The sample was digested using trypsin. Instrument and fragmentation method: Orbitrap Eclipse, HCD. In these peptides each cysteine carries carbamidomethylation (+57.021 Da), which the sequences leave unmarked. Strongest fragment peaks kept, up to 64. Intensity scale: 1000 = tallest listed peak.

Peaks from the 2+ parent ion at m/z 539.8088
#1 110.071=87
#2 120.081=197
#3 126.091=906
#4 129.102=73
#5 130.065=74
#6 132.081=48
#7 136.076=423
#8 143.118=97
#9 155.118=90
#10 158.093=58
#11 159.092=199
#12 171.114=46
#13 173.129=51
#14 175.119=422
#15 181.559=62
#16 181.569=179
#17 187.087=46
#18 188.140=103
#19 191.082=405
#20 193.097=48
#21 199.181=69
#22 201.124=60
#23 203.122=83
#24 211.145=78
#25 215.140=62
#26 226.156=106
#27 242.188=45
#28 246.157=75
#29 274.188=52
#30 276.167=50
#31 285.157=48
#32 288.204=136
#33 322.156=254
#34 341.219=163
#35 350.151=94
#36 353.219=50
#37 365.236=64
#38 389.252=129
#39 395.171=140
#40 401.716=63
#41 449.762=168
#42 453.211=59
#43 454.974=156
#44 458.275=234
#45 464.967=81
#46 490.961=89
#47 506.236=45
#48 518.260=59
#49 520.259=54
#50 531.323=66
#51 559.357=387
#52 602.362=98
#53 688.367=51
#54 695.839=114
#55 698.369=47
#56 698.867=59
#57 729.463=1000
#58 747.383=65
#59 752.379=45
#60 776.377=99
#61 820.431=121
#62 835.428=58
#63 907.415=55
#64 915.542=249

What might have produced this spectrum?
* YWK[Acetyl]K[Acetyl]TLR: 90%

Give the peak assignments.
* 126.091 = immonium K(ac)-NH3
* 136.076 = immonium Y
* 143.118 = immonium K(ac)
* 158.093 = y1-NH3
* 159.092 = immonium W
* 175.119 = y1
* 215.140 = int. TL
* 288.204 = y2
* 322.156 = a2
* 341.219 = int. K[Acetyl]K[Acetyl]
* 350.151 = b2
* 365.236 = y5(2+)
* 389.252 = y3
* 449.762 = y6-NH3(2+)
* 458.275 = y6(2+)
* 520.259 = b3
* 559.357 = y4
* 729.463 = y5
* 915.542 = y6